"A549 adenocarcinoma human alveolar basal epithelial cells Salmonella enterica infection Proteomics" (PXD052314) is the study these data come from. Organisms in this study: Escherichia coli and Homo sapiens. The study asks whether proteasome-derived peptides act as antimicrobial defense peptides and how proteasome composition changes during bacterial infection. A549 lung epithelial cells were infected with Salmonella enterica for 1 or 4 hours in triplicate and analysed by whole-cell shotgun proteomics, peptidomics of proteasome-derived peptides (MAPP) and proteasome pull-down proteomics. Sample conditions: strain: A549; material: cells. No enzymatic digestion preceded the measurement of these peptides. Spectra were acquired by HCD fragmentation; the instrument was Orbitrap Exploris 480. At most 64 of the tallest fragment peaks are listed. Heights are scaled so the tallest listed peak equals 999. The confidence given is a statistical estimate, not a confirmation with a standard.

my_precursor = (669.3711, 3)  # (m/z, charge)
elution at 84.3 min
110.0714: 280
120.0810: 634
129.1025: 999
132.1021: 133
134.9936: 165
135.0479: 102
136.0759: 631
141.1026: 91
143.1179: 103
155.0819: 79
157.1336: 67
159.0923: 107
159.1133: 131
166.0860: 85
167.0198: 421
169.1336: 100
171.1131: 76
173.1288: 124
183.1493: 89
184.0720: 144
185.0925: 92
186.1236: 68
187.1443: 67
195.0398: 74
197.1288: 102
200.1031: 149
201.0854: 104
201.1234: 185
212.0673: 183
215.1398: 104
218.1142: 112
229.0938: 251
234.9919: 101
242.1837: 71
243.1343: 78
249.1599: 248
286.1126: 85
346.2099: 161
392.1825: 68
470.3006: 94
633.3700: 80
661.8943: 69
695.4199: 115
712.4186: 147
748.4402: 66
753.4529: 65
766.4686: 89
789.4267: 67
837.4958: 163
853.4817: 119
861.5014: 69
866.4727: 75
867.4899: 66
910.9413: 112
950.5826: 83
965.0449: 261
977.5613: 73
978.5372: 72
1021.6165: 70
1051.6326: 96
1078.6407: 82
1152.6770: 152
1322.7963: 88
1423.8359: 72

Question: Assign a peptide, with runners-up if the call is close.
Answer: NNGPSLTGLTTIAAHLVKQA (99%)

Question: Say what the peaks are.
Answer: y2 at 218.1142 | y3 at 346.2099 | y6 at 695.4199 | y8 at 837.4958 | y9 at 950.5826 | y10 at 1051.6326 | y11 at 1152.6770 | y13 at 1322.7963 | y13^2 at 661.8943 | y14 at 1423.8359 | y14^2 at 712.4186 | b2 at 229.0938 | b3 at 286.1126 | y2-H2O at 200.1031 | y2-NH3 at 201.0854 | b2-NH3 at 212.0673 | H immonium at 110.0714

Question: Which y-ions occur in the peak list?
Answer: y2, y3, y6, y8, y9, y10, y11, y13 and y14.

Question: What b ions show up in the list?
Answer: b2 and b3.

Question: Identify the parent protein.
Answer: Eukaryotic translation elongation factor 1 epsilon-1 (EEF1E1, O43324, Homo sapiens), residues 36 to 55.